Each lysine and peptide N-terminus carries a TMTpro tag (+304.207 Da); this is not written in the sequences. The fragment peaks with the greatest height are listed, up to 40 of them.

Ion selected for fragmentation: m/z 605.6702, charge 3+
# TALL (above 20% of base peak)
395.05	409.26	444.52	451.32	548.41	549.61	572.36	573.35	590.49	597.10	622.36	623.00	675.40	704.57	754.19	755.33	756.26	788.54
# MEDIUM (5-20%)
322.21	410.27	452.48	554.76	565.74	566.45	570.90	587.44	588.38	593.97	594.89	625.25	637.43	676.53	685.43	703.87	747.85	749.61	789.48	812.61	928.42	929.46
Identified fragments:
y2 +FR	322.21
y3 +S	409.26
y4 +Y	572.36
y5 +L	685.43
y7 +DQ	928.42
y9 2+ +LV	570.90
b3 +LQE	675.40
b4 +L	788.54
b5 2+ +V	444.52
b7 2+ +DQ	565.74
b8 2+ +L	622.36
b9 2+ +Y	703.87
b10 2+ +S	747.85
y3 M+1	410.27
b3 M+1	676.53
b4 M+1	789.48
Match: LQELVDQLYSFR, 99%
Mods: only the fixed ones
Molecular formula: C77[13C]7H132N18[15N]2O24
Calculated mass: 1813.9899 Da
Precursor error: -0.6 ppm
Bonds covered: 7 of 11
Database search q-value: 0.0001
From protein: Tetratricopeptide repeat protein 5 (TTC5, Q8N0Z6)
Position in protein: 16-27
Species: Homo sapiens
Order taken from the database: L1-E3, D6-Q7, F11-R12

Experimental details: The specimen is from Homo sapiens. Conditions of this sample: strain: HEK293T; material: cultured cells; extract: AHA-labelled newly synthesized proteins, streptavidin enrichment. Proteins were cut into peptides with trypsin. Mass spectrometer Orbitrap Fusion Lumos, fragmentation CID. Fragment m/z values are accurate only to about 0.5.